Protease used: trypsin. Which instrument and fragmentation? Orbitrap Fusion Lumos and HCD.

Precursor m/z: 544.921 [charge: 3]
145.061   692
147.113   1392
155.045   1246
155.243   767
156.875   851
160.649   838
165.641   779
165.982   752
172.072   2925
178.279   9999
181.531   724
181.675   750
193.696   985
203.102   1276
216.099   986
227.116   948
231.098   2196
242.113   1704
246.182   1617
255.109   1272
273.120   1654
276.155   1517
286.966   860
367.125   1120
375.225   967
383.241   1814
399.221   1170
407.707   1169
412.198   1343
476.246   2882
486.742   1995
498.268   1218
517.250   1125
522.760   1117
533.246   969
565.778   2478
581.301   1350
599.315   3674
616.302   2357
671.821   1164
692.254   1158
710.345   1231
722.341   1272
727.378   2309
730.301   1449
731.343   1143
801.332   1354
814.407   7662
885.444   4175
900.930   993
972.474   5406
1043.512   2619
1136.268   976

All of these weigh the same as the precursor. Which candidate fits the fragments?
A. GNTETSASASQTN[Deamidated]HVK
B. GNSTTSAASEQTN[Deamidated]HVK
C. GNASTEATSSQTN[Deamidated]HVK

A, peptide GNTETSASASQTN[Deamidated]HVK. How many b and y ions does each candidate match? 17 for A, 8 for B and 10 for C.

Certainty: 0.99
Fragment matches: 147.11 is y1, 155.05 is b2-NH3, 172.07 is b2, 203.10 is int(TE-CO), 216.10 is int(NT), 231.10 is int(TE), 246.18 is y2, 255.11 is b3-H2O, 273.12 is b3, 383.24 is y3, 407.71 is y7 2+, 486.74 is y9 2+, 498.27 is y4, 565.78 is y11 2+, 581.30 is y5-H2O, 599.32 is y5, 616.30 is y12 2+, 671.82 is y13-H2O 2+, 710.35 is y6-NH3, 722.34 is y14-H2O 2+, 727.38 is y6, 730.30 is b8-H2O, 731.34 is y14 2+, 801.33 is b9-H2O, 814.41 is y7, 885.44 is y8, 972.47 is y9, 1043.51 is y10